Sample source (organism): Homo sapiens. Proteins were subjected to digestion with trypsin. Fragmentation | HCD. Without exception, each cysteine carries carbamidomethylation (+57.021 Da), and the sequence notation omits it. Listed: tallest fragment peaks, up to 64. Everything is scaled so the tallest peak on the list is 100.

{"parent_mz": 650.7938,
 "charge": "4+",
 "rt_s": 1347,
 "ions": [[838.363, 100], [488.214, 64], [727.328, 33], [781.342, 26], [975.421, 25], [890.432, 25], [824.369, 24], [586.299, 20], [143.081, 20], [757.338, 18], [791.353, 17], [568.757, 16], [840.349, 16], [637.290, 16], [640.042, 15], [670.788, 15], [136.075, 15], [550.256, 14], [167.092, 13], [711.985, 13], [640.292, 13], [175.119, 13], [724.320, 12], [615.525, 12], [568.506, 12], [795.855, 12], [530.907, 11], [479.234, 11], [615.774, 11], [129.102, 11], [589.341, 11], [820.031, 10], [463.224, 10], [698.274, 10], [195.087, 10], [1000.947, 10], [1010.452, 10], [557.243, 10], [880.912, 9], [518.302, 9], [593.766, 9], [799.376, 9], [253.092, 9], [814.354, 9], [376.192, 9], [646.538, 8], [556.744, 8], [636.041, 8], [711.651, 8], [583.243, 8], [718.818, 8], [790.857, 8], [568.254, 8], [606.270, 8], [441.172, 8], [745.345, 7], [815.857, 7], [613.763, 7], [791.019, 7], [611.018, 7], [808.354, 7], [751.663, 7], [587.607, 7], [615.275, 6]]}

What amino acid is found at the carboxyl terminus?
R = arginine.

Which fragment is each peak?
* 175.12 = y1+
* 376.19 = y4+
* 463.22 = y5+
* 550.26 = y6+
* 637.29 = y7+
* 724.32 = y8+
* 781.34 = y9+
* 838.36 = y10+
* 975.42 = y11+
* 488.21 = y11++
* 556.74 = y12++
* 613.76 = y13++
* 670.79 = y14++
* 727.33 = y15++
* 795.86 = y16++
* 530.91 = y16+++
* 824.37 = y17++
* 880.91 = y18++
* 587.61 = y18+++
* 711.65 = y21+++
* 757.34 = y22+++
* 568.25 = y22++++
* 791.02 = y23+++
* 820.03 = y24+++
* 615.28 = y24++++
* 143.08 = b1+
* 583.24 = b5+
* 840.35 = b7+
* 1010.45 = b9+
* 718.82 = y15-NH3++
* 815.86 = y17-NH3++
* 1000.95 = y20-NH3++
* 646.54 = prec-NH3++++
* 167.09 = GH-CO internal
* 195.09 = GH internal
* 253.09 = HD internal
* 441.17 = STHD internal
* 479.23 = HLNN internal
* 557.24 = y12++ isotope
* 568.51 = y22++++ isotope
* 568.76 = y22++++ 2nd isotope
* 615.53 = y24++++ isotope
* 615.77 = y24++++ 2nd isotope
* 711.99 = y21+++ isotope
* 791.35 = y23+++ isotope

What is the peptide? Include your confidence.
[Carbamyl]-VSTHDQELGHLNNHHGGSSSSGGSR [99%]